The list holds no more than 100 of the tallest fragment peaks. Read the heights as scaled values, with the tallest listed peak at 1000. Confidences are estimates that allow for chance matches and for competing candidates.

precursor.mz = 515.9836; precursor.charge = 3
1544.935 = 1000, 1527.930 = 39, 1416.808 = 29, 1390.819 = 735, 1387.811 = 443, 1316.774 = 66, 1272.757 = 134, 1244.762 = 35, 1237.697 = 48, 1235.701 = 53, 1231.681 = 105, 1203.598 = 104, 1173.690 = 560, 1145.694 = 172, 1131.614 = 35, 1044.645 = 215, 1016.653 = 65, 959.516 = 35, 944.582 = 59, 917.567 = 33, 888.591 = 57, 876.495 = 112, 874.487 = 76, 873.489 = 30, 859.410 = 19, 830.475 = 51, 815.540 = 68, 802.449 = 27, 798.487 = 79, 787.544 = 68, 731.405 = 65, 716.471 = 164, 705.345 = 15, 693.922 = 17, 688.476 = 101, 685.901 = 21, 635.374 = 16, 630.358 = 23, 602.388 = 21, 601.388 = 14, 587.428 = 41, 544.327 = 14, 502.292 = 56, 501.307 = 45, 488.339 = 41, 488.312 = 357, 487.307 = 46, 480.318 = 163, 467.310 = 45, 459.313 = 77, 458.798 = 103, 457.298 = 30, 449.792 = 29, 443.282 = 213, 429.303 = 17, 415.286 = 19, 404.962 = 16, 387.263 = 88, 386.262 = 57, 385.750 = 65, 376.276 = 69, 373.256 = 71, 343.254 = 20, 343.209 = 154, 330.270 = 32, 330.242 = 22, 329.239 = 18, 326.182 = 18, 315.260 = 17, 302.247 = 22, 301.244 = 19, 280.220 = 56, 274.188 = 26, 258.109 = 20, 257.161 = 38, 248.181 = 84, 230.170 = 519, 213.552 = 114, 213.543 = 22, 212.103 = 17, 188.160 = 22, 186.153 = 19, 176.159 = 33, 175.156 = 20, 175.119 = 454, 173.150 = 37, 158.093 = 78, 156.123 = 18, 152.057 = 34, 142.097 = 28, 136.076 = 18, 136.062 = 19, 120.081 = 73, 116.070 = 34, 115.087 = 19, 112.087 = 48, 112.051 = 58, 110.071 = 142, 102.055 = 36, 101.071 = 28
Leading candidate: [+229.1629]-K[+229.1629]EVTQEVVR
Estimated confidence: near certain, 99%
Competing matches: nothing close
Monoisotopic mass: 1544.9292 Da
Precursor mass error: -0.1 ppm
Explained intensity: 35%
Bond coverage: 8 of 8
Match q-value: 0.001
From protein: Envoplakin (EVPL, Q92817)
Taxon: Homo sapiens
Neutral mass: 1544.929 Da
Termini: one end was not made by the enzyme
Peak identities:
ion	m/z
b6	1173.690
intact tag	230.170
y1	175.119
b5	1044.645
a6	1145.694
b2	716.471
b7	1272.757
b4 2+	458.798
a2	688.476
y1-NH3	158.093
y3	373.256
a3	787.544
b3	815.540
y6	731.405
a5	1016.653
y7	830.475
immonium R-NH3	112.087
b1	587.428
y2-NH3	257.161
immonium E	102.055
y8	959.516
a7	1244.762
b4-H2O 2+	449.792
immonium Q	101.071
y2	274.188
y5	630.358

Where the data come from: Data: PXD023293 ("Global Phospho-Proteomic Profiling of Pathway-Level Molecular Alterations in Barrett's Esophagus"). The sample derives from Homo sapiens. The protease here was trypsin. Acquisition instrument: Q Exactive HF-X. Where isotope peaks gave a fragment's charge, it was converted to its singly charged m/z.